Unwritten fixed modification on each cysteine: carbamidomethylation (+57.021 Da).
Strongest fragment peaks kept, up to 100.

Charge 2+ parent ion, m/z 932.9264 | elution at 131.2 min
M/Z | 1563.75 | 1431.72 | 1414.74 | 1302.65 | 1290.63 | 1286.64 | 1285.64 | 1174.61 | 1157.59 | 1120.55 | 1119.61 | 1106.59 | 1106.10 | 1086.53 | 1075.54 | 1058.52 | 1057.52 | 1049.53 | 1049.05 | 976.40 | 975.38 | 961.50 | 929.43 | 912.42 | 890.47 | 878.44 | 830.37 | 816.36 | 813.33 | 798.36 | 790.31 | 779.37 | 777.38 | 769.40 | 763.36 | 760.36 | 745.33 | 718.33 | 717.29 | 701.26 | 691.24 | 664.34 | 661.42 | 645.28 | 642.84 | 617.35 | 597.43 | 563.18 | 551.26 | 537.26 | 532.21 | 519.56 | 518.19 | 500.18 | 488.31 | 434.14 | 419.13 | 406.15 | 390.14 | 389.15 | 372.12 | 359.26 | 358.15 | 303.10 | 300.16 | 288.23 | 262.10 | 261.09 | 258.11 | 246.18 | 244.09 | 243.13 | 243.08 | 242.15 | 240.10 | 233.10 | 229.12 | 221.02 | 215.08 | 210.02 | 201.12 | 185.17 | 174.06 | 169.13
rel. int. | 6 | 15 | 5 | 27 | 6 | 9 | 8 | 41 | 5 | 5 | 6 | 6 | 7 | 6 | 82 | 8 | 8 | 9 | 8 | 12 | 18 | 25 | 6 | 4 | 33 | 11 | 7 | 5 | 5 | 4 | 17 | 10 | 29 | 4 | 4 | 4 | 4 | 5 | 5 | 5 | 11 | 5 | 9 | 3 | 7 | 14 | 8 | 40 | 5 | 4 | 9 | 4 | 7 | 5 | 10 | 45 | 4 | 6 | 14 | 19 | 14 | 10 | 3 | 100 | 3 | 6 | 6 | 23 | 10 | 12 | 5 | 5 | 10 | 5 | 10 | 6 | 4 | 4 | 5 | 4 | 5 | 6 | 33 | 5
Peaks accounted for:
y2 +VK	246.18
y3 +L	359.26
y4 +E	488.31
y5 +E	617.35
y6 +C	777.38
y7 +L	890.47
y8 +A	961.50
y9 +N	1075.54
y10 +V	1174.61
y11 +Q	1302.65
y12 +E	1431.72
b1 +[Acetyl]-M	174.06
b2 +E	303.10
b3 +M	434.14
b4 +E	563.18
b5 +Q	691.24
b6 +V	790.31
b8 +NA	975.38
y6-NH3	760.36
y9-H2O	1057.52
y9-NH3	1058.52
y10-NH3	1157.59
y11-NH3	1285.64
y11-H2O 2+	642.84
a3	406.15
int. EQ-H2O	240.10
int. EM-H2O	243.08
int. EL	243.13
int. EQ	258.11
int. EM	261.09
int. MEQ	389.15
int. CEE	419.13
int. LCEE	532.21
y11-NH3 M+1	1286.64
Shortlist:
* [Acetyl]-MEMEQVNALCEELVK, 99%
Modified residues: acetylation on the N-terminus
Chemical formula: C77H129N19O28S3
Matched intensity: 70%
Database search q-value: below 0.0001
Observed mass: 1863.838 Da
Residues whose order the peaks leave open: V14-K15

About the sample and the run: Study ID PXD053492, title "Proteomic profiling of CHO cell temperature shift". Source organism: Cricetulus griseus. The sample: strain: CHO-K1 (monoclonal antibody producing); material: cells; medium: SFM-II; treatment: temperature shift to 31 °C. The digest was prepared with trypsin. Instrument: Orbitrap Eclipse, HCD.